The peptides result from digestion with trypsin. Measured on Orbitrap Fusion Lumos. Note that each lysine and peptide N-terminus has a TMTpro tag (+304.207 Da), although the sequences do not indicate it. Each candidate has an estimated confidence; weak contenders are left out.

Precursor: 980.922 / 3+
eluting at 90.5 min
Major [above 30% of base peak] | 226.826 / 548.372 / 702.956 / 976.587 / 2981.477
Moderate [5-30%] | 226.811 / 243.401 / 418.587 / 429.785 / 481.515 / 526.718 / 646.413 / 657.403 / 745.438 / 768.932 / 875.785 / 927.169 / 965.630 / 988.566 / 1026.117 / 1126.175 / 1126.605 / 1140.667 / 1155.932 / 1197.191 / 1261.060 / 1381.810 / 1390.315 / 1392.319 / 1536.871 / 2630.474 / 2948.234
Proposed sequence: LKDGVGLLPTVLDVVENPK, carrying a sodium ion in place of a proton (+21.982 Da) at an undetermined site [40%] or anything else [60%]
Peak labels: 548.37 y2, 646.41 b7 2+, 702.96 b8 2+, 768.93 y11 2+, 965.63 b3, 976.59 b13 2+, 988.57 y16 2+, 1026.12 b14 2+, 1126.61 y7, 1197.19 b17 2+, 1536.87 y11